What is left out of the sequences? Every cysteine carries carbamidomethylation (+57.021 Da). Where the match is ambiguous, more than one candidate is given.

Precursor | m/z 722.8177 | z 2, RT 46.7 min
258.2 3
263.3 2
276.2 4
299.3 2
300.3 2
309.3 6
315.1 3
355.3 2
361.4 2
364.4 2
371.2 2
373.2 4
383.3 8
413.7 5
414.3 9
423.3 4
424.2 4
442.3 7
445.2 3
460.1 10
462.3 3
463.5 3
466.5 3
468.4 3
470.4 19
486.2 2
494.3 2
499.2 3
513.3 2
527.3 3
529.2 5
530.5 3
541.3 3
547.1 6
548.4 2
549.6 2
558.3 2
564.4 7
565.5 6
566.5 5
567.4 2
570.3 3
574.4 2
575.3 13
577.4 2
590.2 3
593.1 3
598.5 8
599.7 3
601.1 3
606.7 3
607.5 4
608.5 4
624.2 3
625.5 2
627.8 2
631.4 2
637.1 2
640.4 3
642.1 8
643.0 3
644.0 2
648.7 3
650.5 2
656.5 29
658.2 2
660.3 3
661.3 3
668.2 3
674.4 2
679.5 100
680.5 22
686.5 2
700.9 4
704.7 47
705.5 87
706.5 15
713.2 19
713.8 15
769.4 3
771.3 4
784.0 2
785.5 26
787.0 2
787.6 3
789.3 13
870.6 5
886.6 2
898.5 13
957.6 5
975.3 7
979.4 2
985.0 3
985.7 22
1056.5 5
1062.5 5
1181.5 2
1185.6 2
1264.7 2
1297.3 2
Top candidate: DGSEASLEWSSDR(+6.02)
Confidence in the match: very high, 99%
Could also be: none
Mods: a heavy SILAC label on R13 | Molecular formula: C52[13C]6H87N17O26 | Calculated mass: 1443.6209 Da | Precursor error: -0.1 ppm | Intensity explained: 25% | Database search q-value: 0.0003 | Source protein: Laminin subunit gamma-1 (Lamc1, P02468) | Protein positions: 530-542
Interpreted peaks: [(371.2, "b4-H2O"), (383.3, "y3"), (442.3, "b5-H2O"), (460.1, "b5"), (470.4, "y4"), (656.5, "y5"), (660.3, "b7"), (713.8, "prec-H2O 2+"), (785.5, "y6"), (789.3, "b8"), (898.5, "y7"), (957.6, "b9-H2O"), (985.7, "y8"), (1056.5, "y9"), (1062.5, "b10"), (1185.6, "y10"), (1264.7, "b12")]

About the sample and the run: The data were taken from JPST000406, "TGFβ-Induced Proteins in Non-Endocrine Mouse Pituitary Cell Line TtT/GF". The sample was taken from Mus musculus. Sample details: strain: TtT/GF; material: cultured cells; silac mix: vehicle (light) and SB431542 TGFβ receptor I inhibitor (heavy); fraction: fraction 1. Digestion enzyme: trypsin. The experiment used LTQ Orbitrap as its mass spectrometer. Fragments were measured at unit resolution, so match them within 0.5 m/z.